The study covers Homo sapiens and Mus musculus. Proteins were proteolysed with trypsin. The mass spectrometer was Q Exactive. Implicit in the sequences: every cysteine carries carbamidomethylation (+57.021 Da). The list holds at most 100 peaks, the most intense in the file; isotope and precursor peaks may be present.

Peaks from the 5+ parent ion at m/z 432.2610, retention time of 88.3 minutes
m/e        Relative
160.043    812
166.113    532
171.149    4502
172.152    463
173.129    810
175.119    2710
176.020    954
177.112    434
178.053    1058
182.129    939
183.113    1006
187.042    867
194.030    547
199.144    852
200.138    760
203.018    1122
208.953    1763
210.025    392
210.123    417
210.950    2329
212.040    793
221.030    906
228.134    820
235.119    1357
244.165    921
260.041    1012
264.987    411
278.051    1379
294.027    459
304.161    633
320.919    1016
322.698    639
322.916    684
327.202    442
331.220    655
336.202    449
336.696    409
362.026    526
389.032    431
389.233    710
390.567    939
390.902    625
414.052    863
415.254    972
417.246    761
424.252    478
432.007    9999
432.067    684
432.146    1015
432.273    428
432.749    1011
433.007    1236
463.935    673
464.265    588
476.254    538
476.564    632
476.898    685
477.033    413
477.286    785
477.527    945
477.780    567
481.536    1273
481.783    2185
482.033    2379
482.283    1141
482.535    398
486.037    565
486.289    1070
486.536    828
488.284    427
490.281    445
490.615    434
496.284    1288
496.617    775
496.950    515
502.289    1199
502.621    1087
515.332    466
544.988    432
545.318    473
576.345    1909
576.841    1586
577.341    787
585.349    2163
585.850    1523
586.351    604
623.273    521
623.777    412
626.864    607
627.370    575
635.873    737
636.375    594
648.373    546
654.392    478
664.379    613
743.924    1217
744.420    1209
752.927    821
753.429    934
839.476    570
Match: VVQVVKPHTPLIRFPDRR, probability 90%
Mods: none | Elemental formula: C99H165N31O23 | Theoretical neutral mass: 2156.2695 Da | Intensity explained: 30% | Cleavages seen: 8 of 17 | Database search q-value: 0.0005 | From protein: Alpha-ketoglutarate dehydrogenase component 4 (KGD4, P82909) | Residues: 12-29 | Species: Homo sapiens | Measured neutral mass: 2156.269 Da | Order not shown by the fragments: P7-H8, P10-D16
Fragment ions: 166.113: y2(2+) | 171.149: a2 | 172.152: a2 iso1 | 175.119: y1 | 199.144: b2 | 327.202: b3 | 331.220: y2 | 390.567: y9(3+) | 390.902: y9(3+) iso1 | 424.252: y10(3+) | 464.265: int(KPHT) | 486.289: b9-NH3(2+) | 502.289: y12(3+) | 502.621: y12(3+) iso1 | 544.988: y13(3+) | 545.318: y13(3+) iso1 | 576.345: y9-H2O(2+) | 585.349: y9(2+) | 585.850: y9(2+) iso1 | 586.351: y9(2+) iso2 | 626.864: y10-H2O(2+) | 627.370: y10-H2O(2+) iso1 | 635.873: y10(2+) | 636.375: y10(2+) iso1 | 743.924: y12-H2O(2+) | 744.420: y12-H2O(2+) iso1 | 752.927: y12(2+) | 753.429: y12(2+) iso1